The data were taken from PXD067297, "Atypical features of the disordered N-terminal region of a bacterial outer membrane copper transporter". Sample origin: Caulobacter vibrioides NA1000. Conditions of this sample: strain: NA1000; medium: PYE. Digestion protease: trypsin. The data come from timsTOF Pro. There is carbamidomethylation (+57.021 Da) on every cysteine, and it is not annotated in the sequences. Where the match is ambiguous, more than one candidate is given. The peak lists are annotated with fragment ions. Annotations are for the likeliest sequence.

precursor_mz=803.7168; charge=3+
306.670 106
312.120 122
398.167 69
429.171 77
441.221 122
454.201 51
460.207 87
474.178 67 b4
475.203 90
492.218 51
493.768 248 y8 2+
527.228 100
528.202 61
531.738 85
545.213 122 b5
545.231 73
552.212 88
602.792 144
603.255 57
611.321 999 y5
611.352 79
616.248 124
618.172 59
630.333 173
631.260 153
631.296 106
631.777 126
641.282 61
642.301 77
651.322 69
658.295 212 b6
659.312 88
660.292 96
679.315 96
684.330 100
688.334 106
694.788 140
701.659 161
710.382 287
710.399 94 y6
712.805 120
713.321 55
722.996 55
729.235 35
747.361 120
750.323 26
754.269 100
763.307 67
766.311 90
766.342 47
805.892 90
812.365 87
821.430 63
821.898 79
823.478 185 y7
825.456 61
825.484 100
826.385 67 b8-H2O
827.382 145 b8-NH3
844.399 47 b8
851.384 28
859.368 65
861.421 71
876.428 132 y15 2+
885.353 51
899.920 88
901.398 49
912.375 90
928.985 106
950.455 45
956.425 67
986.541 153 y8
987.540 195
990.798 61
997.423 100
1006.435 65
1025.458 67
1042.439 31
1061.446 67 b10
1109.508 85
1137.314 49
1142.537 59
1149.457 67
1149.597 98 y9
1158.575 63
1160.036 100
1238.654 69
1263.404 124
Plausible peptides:
1. NAQCAISVCGAQYYIVPNQPR - 99%
Modifications: only the fixed ones
Calculated monoisotopic mass: 2408.1365 Da
Precursor mass error: -3.3 ppm
Share of listed intensity explained: 29%
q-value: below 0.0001
Source protein: TonB-dependent receptor (CCNA_03227, A0A0H3CB54)
Position in protein: 766-786
Measured neutral mass: 2408.129 Da
Stretches of unproven order: N1-C4, S7-V8, C9-G10, A11-Q12, P17-R21